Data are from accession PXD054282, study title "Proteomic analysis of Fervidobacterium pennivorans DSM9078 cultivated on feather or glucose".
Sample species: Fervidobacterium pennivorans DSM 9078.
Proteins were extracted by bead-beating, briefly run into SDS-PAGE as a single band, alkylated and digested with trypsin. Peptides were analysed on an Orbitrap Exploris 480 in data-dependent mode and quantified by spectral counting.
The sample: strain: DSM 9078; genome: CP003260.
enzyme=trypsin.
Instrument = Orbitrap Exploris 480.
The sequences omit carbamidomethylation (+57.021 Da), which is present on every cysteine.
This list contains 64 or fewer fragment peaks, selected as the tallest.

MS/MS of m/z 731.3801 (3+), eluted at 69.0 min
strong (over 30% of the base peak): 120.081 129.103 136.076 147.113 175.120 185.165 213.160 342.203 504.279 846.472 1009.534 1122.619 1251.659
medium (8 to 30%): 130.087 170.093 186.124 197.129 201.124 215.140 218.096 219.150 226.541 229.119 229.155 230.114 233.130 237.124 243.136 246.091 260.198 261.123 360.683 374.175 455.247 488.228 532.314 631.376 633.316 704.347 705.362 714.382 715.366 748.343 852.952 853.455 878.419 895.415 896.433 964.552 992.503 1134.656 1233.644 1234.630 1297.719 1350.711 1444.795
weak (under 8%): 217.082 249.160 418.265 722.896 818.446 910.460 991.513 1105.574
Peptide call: NMKNPYFYGLGNYKEILK
Chance of being right: 90%
Modifications: none
Elemental formula: C103H154N24O27S
Calculated mass: 2191.1136 Da
Matched intensity: 33%
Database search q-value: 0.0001
Protein match: Carbohydrate ABC transporter membrane protein 1, CUT1 family (Ferpe_0194, H9UA02)
Residues: 51-68
Species: Fervidobacterium pennivorans
Measured neutral mass: 2191.118 Da
Peak annotations:
y1-H2O 129.103
immonium Y 136.076
immonium F 120.081
y1 147.113
y8 964.552
y10 1134.656
y11 1297.719
y1-NH3 130.087
y14^2+ isotope 853.455
y2 260.198
a2 218.096
b4 488.228
y12-NH3^2+ 714.382
y14^2+ 852.952
b7 895.415
b6 748.343
y12 1444.795
b2 246.091
y12^2+ 722.896